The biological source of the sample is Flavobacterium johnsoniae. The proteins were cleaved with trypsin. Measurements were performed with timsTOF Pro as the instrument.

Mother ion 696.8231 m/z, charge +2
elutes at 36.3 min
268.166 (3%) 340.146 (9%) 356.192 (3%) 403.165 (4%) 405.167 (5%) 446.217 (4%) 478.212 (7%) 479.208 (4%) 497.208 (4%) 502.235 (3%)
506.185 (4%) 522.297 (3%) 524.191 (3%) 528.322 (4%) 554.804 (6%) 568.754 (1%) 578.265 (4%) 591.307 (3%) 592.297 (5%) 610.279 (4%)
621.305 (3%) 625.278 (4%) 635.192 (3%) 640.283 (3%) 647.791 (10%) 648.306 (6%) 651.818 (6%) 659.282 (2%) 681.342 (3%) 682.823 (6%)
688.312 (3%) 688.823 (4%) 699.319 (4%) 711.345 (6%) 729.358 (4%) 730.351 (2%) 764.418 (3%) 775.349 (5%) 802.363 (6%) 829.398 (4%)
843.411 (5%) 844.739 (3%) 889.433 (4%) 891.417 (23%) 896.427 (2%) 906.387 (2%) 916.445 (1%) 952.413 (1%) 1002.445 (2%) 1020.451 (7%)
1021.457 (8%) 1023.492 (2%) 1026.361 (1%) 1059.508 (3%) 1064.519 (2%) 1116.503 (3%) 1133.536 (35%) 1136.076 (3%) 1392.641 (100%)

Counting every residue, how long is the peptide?
Residue count: 11.

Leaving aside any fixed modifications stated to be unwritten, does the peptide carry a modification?
Yes, the peptide has carbamidomethylation on C2 and carbamidomethylation on C10.

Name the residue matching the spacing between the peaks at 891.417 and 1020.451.
Observed 129.034, residue mass 129.043, matched to glutamate (E).

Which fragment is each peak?
y4 478.212; y7 +YHI 891.417; y7 2+ 446.217; y8 +E 1020.451; y9 +L 1133.536; b4 502.235; b6 +YH 802.363; y8-H2O 1002.445; y9-NH3 1116.503; prec-NH3 2+ 688.312; prec 1392.641; internal-C[Carbamidomethyl]LE 403.165; y8 M+1 1021.457

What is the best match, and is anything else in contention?
1. VC[Carbamidomethyl]LEYHIGNC[Carbamidomethyl]K, 0.99

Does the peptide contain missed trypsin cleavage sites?
No.